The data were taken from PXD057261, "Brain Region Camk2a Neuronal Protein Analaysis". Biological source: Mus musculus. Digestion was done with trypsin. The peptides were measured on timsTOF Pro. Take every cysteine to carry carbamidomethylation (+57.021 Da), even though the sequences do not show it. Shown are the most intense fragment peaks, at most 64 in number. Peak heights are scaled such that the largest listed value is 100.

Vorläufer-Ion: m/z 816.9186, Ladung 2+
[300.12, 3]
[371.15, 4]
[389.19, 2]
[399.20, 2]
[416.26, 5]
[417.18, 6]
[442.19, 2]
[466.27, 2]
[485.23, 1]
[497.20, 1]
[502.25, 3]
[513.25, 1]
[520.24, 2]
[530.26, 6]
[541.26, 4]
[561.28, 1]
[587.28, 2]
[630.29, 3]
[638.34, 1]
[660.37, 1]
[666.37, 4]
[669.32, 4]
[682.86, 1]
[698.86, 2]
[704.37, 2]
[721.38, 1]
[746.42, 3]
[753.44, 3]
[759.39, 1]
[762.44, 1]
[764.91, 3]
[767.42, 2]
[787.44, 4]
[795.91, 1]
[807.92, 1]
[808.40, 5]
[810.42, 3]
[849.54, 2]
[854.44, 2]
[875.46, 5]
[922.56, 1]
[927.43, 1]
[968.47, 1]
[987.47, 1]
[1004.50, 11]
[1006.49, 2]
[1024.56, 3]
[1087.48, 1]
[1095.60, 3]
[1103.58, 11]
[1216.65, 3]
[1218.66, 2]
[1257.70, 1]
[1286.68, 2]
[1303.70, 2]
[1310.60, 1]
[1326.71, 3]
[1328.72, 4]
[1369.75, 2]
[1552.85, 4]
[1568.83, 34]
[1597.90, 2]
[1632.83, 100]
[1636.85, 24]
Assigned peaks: {"416.26": "y4", "746.42": "y7", "875.46": "y8", "1004.50": "y9", "1103.58": "y10", "1216.65": "y11", "417.18": "b3", "530.26": "b4", "987.47": "y9-NH3", "389.19": "a3", "807.92": "precursor-H2O^2+", "808.40": "precursor-NH3^2+", "1632.83": "precursor"}
Best hit: [+27.9949]-M[+15.9949]LQLVEESKDAGIR, probability 40%